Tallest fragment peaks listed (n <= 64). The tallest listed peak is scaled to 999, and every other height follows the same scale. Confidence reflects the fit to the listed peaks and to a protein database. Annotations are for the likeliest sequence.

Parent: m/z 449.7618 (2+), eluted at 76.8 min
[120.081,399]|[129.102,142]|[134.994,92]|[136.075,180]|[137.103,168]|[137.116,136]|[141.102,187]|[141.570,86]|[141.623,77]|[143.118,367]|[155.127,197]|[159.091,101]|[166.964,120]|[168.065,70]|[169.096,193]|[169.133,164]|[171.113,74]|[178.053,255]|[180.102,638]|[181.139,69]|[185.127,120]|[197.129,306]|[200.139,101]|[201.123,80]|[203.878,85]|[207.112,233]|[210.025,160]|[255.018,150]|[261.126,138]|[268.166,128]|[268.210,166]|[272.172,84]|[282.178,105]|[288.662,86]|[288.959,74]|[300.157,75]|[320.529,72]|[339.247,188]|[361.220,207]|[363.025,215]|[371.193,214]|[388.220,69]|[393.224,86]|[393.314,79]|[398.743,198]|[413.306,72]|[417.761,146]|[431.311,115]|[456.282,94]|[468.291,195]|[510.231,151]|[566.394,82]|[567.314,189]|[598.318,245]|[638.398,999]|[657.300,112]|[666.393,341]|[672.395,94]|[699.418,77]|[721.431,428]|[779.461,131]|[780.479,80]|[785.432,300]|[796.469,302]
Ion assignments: 155.127 y1+; 268.210 y2+; 339.247 y3+; 468.291 y4+; 638.398 y6+; 785.432 y7+; 393.224 y7++; 261.126 b2+; 137.116 y1-H2O+; 721.431 y7-CH4SO+; 361.220 y7-CH4SO++; 197.129 b2-CH4SO+; 567.314 b6-CH4SO+; 417.761 p-CH4SO++; 300.157 internal GLE; 371.193 internal GLEA
Peptide call: LM(ox)GLEALK(+8)
Probability: 99%
Mods: oxidation on M2 and a heavy SILAC label on K8
Formula: C33[13C]6H71N7[15N]2O12S
Backbone bonds with an ion: 6 of 7
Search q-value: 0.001
Organism: Homo sapiens
Precursor neutral mass: 897.509 Da

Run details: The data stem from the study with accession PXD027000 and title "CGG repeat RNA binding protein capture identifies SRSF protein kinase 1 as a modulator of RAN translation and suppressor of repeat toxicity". In terms of species, the sample is from Homo sapiens. Recorded for this sample: strain: HEK293T; material: cells; extract: FLAG pull-down of PP7-tagged RNA. Digest: trypsin. Tandem mass spectra were obtained on Orbitrap Fusion by means of HCD fragmentation.